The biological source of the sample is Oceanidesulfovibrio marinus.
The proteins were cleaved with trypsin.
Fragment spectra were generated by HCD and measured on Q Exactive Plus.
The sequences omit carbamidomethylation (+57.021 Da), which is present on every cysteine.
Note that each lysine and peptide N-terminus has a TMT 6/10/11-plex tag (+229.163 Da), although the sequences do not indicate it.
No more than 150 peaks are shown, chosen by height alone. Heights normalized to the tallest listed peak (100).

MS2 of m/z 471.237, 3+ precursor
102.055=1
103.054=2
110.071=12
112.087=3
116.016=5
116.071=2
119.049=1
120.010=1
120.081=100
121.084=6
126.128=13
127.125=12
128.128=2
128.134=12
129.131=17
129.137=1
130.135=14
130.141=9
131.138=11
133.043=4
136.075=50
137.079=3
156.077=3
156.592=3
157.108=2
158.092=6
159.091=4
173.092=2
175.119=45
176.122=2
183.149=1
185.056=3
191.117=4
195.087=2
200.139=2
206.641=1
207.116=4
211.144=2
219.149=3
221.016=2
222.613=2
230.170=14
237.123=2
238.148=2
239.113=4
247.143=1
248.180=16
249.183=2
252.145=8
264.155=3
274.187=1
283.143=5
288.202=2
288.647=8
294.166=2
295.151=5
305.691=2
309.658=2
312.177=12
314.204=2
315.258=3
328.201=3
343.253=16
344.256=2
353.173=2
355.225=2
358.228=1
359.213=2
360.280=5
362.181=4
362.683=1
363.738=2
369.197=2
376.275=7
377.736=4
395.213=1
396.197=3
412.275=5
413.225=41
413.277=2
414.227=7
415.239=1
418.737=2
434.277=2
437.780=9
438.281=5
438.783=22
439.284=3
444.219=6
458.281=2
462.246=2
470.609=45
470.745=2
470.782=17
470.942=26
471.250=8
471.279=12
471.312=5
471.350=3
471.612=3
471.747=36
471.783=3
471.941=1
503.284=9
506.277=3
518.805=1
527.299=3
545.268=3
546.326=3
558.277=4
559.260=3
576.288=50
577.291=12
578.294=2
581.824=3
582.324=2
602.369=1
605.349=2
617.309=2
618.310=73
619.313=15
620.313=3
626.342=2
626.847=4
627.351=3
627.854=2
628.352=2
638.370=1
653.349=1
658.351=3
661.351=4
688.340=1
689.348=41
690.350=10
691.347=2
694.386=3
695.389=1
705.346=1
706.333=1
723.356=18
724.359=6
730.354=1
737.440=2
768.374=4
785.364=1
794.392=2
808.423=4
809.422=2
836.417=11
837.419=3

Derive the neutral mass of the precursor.
It comes to 1410.689 Da, via (m/z − 1.00728) × 3.

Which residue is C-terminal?
Arginine (R)

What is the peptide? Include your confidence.
ICDAFYTHR (prob. 0.99)

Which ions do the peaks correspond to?
175.12 [y1], 312.18 [y2], 156.59 [y2(2+)], 413.23 [y3], 207.12 [y3(2+)], 576.29 [y4], 288.65 [y4(2+)], 723.36 [y5], 362.18 [y5(2+)], 794.39 [y6], 343.25 [b1], 503.28 [b2], 618.31 [b3], 689.35 [b4], 836.42 [b5], 157.11 [y1-18], 158.09 [y1-17], 294.17 [y2-18], 295.15 [y2-17], 395.21 [y3-18], 396.20 [y3-17], 558.28 [y4-18], 559.26 [y4-17], 705.35 [y5-18], 706.33 [y5-17], 353.17 [y5-18(2+)], 315.26 [a1], 661.35 [a4], 808.42 [a5], 239.11 [TH internal], 110.07 [imm H], 112.09 [imm R-17], 120.08 [imm F], 133.04 [imm C(cam)], 136.08 [imm Y], 230.17 [intact tag], 126.13 [reporter], 127.13 [reporter], 128.13 [reporter], 128.13 [reporter], 129.13 [reporter], 129.14 [reporter], 130.14 [reporter], 130.14 [reporter], 131.14 [reporter], 121.08 [imm F M+1], 137.08 [imm Y M+1], 176.12 [y1 M+1], 344.26 [b1 M+1], 362.68 [y5(2+) M+1], 414.23 [y3 M+1], 577.29 [y4 M+1], 578.29 [y4 M+2], 619.31 [b3 M+1], 620.31 [b3 M+2], 690.35 [b4 M+1], 724.36 [y5 M+1], 809.42 [a5 M+1], 837.42 [b5 M+1]

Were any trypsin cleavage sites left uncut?
No missed sites.

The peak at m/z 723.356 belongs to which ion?
The peak at m/z 723.356 comes from y5, that is, the last 5 residues (FYTHR), charge 1+.

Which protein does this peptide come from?
diguanylate cyclase (DQK91_18585, A0A6P1ZFY3), residues 299 to 307; it is shared, with other genes numbering 1.

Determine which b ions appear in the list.
b1, b2, b3, b4 and b5.